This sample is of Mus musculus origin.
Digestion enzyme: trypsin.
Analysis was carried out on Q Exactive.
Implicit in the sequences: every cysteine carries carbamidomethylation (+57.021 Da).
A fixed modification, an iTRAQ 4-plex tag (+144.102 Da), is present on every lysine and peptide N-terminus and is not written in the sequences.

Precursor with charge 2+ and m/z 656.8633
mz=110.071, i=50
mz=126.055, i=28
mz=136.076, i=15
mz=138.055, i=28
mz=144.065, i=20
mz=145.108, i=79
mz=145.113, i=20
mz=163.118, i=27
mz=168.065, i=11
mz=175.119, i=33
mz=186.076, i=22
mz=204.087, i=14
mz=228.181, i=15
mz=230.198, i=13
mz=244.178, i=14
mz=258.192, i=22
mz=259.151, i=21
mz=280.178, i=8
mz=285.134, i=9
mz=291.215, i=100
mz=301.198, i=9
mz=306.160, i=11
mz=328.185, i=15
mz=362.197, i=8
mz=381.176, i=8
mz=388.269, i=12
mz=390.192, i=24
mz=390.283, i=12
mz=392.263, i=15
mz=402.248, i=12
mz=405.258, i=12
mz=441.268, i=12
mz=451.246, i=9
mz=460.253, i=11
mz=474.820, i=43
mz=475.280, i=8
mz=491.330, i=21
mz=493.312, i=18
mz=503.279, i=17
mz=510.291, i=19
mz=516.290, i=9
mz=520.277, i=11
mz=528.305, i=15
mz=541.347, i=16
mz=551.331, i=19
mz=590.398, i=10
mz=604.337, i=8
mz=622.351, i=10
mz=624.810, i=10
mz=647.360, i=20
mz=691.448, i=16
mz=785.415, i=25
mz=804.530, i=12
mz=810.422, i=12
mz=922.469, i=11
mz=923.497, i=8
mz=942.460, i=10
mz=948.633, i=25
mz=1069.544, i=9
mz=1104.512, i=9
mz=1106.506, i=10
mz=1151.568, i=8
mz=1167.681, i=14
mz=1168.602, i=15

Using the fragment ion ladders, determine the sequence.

The 2+ precursor at m/z 656.8633 corresponds to a neutral mass of 1311.712 Da.

Stepping through the y ions from the C-terminus, beginning from water plus a proton (19.018):
y1 291.215: +272.197 = K(+144.10)
y2 392.263: +101.048 = T
y3 493.312: +101.049 = T
y4 622.351: +129.039 = E
y5 785.415: +163.064 = Y
y6 922.469: +137.054 = H
y7 1069.544: +147.075 = F
From the last y ion to the intact peptide (MH+): 243.18 = V with the terminal +144.10

b ladder (N-terminus first), start = proton (1.007):
b1 244.178: +243.171 = V with the terminal +144.10
b3 528.305: +284.127 = perhaps F + H (order unknown)

Result: VFHYETTK, 1311.707 Da (calculated).

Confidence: 99%
Fragment ions: 110.071 -> immonium H | 136.076 -> immonium Y | 145.108 -> cleaved tag | 244.178 -> b1 | 291.215 -> y1 | 392.263 -> y2 | 493.312 -> y3 | 510.291 -> b3-H2O | 528.305 -> b3 | 604.337 -> y4-H2O | 622.351 -> y4 | 785.415 -> y5 | 922.469 -> y6 | 1069.544 -> y7